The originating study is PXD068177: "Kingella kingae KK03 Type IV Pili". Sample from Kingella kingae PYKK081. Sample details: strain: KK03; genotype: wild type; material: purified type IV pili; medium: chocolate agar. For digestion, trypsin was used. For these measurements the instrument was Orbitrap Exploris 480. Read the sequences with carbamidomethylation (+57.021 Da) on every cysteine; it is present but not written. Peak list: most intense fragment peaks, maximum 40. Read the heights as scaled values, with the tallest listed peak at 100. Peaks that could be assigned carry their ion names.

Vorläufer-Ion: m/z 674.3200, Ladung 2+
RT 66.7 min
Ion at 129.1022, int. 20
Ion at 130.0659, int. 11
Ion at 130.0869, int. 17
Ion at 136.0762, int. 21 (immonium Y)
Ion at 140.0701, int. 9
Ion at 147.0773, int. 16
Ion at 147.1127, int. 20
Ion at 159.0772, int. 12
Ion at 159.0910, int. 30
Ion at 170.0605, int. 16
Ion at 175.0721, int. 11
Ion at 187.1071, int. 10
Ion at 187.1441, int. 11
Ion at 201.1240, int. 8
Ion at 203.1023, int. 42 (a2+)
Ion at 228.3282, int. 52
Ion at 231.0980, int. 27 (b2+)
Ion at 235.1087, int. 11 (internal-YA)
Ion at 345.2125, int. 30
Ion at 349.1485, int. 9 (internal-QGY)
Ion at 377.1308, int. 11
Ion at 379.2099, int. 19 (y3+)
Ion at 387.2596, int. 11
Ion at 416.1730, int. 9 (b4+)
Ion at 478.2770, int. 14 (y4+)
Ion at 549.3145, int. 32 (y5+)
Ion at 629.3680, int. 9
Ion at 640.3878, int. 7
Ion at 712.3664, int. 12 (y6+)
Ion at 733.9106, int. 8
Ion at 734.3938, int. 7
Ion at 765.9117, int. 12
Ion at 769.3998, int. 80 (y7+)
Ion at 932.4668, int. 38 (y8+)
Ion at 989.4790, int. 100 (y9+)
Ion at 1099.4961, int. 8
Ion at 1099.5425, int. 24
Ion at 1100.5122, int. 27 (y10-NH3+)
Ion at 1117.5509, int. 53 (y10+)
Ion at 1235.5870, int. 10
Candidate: TEQGYGYAVFGR
Probability correct: 0.99
Chemical formula: C61H86N16O19
Calculated mass: 1346.6255 Da
Error: -0.1 ppm
Matched intensity: 56%
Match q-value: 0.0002
Protein: Peptidyl-prolyl cis-trans isomerase (NCTC10529_01875, A0AAX2J6F5)
Position in protein: 137-148
Taxon: Kingella kingae
Observed mass: 1346.625 Da
Order not fixed by the main ion series: T1-E2, F10-R12